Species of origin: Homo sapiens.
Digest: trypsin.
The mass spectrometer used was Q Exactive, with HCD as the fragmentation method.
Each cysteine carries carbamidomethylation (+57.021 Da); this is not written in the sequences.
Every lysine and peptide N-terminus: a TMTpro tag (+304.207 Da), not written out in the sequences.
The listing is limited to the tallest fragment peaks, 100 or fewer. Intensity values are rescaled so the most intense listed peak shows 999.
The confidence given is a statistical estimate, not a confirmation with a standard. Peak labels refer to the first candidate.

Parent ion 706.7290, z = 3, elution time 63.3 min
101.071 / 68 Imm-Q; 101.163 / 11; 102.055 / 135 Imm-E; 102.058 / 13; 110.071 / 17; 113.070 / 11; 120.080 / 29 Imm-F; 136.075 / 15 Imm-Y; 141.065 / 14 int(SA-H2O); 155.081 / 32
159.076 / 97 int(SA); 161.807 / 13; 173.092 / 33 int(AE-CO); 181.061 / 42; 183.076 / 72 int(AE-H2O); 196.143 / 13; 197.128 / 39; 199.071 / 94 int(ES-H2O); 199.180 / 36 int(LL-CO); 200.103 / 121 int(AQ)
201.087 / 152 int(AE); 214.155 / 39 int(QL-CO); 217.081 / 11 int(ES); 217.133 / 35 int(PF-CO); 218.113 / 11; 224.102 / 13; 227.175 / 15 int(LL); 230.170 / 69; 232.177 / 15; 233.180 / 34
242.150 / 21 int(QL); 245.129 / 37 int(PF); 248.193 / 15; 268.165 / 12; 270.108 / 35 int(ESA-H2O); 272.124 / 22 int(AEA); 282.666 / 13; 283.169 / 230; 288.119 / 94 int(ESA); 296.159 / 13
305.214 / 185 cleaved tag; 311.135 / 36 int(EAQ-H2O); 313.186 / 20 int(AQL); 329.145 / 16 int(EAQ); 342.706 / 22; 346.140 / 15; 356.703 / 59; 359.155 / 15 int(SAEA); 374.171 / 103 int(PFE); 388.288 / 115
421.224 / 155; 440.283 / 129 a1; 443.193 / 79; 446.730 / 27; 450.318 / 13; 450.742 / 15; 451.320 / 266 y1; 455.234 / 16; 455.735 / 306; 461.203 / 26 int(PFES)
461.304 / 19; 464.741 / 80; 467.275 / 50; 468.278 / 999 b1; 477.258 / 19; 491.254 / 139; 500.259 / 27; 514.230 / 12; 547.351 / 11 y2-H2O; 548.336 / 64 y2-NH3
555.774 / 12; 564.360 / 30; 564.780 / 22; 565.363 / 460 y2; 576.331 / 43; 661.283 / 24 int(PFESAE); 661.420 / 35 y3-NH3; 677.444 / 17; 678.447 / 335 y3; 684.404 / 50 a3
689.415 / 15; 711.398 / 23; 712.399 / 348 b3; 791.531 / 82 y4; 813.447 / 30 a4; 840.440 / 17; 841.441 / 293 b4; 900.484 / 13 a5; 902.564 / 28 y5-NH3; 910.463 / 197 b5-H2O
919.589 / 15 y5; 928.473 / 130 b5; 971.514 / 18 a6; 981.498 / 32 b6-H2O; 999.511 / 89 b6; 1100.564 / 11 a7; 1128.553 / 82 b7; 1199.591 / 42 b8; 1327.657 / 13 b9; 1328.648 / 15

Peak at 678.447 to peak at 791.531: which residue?
Gap 113.084: leucine or isoleucine (L/I), residue mass 113.084.

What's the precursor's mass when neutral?
A neutral mass of 2117.165 Da follows from (m/z − 1.00728) × 3.

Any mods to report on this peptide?
No, none to report.

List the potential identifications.
YPFESAEAQLLNK, 99%

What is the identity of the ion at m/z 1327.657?
Peak at m/z 1327.657, assigned b9: the first 9 residues (YPFESAEAQ), charge 1+.

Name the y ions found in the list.
y1, y2, y3, y4 and y5.

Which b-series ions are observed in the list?
b1, b3, b4, b5, b6, b7, b8 and b9.